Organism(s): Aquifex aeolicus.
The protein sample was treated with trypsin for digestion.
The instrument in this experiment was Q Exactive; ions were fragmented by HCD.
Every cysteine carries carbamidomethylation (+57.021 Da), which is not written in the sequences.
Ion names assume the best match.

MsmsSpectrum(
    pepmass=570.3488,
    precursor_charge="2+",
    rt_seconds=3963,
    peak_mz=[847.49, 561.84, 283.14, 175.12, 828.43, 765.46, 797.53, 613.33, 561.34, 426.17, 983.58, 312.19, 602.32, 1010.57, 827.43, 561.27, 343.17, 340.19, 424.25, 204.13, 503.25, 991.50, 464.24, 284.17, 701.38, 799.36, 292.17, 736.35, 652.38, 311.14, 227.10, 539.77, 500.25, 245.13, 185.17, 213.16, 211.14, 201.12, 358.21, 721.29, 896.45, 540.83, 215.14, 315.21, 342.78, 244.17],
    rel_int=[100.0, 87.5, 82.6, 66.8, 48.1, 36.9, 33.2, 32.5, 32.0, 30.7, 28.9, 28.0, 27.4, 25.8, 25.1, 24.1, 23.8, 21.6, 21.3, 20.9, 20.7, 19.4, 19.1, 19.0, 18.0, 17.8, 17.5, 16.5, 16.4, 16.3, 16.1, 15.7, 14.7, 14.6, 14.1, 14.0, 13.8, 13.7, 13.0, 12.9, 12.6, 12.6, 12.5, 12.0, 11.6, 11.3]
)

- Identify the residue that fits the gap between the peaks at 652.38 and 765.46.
  Difference 113.08, in line with leucine or isoleucine (L/I) (residue mass 113.08).

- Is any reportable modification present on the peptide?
  No, nothing to report.

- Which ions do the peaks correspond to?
  y1 175.12
y7 797.53
y9 983.58
b3 343.17
b6 652.38
b7 765.46
y3-NH3 358.21
p-H2O++ 561.34
p-NH3++ 561.84

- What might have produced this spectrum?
  RGEPVLILSR (near certain)

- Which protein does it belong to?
  Transcription termination/antitermination protein NusA (nusA, O66618), residues 167 to 176.